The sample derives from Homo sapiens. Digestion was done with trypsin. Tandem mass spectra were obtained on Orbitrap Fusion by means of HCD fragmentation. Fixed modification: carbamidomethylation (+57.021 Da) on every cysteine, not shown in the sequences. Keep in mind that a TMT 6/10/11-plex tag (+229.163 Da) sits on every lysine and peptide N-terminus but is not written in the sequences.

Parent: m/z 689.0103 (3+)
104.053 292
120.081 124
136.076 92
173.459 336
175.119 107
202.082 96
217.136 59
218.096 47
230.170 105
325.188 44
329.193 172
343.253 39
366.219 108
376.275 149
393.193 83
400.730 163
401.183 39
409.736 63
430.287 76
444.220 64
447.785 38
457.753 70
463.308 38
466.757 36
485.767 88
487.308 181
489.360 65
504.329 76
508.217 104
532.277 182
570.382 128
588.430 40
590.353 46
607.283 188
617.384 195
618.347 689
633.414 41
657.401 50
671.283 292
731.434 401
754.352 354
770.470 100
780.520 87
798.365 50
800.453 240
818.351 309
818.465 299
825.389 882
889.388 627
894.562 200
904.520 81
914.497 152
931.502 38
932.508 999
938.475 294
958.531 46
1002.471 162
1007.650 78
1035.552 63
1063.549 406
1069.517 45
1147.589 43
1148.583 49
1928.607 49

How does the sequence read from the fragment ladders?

Precursor neutral mass is 2064.009 Da (m/z 689.0103, charge state 3+).

Starting from water plus a proton (19.018), the y series reads from the C-terminus:
y1 175.119: +156.101 = R
y3 393.193: +218.074 = a mass that would fit A + M(+15.99), or M + S
y4 508.217: +115.024 = D
y5 671.283: +163.066 = Y
y6 818.351: +147.068 = F
y7 889.388: +71.037 = A
y8 1002.471: +113.083 = L/I
Subtracting the last y ion from MH+: 1062.55 = residues not identified by this step

b series (read from the N-terminus; start 1.007, a proton):
b2 430.287: +429.280 = a mass that would fit L/I + S, or T + V, after taking off the terminal +229.16
b3 487.308: +57.021 = G
b4 618.347: +131.039 = M
b5 731.434: +113.087 = L/I
b6 818.465: +87.031 = S
b7 932.508: +114.043 = N
b8 1063.549: +131.041 = M

Partial sequence: [429.280 Da]GMLSNMLAFYD[218.074 Da]R. I and L are not distinguished.

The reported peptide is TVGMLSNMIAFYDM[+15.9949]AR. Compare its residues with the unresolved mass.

The gap of 429.280 is [+229.1629]-TV, calculated 429.279.
The gap of 218.074 is M[+15.9949]A, calculated 218.073.
The peptide's calculated mass is 2064.005 Da.

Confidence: 99%
Peaks accounted for: b7 = 932.508, y7-CH4SO = 825.389, b4 = 618.347, y7 = 889.388, b8 = 1063.549, b5 = 731.434, y6-CH4SO = 754.352, y6 = 818.351, b6 = 818.465, y8-CH4SO = 938.475, immonium M = 104.053, y5 = 671.283, b6-H2O = 800.453, y5-CH4SO = 607.283, b3 = 487.308, y3-CH4SO = 329.193, y8 = 1002.471, b7-H2O = 914.497, immonium F = 120.081, y1 = 175.119, cleaved tag = 230.170, y4 = 508.217, internal SN = 202.082, immonium Y = 136.076, y3 = 393.193, a7 = 904.520, b2 = 430.287, y4-CH4SO = 444.220, a8 = 1035.552, a4 = 590.353, y9-CH4SO = 1069.517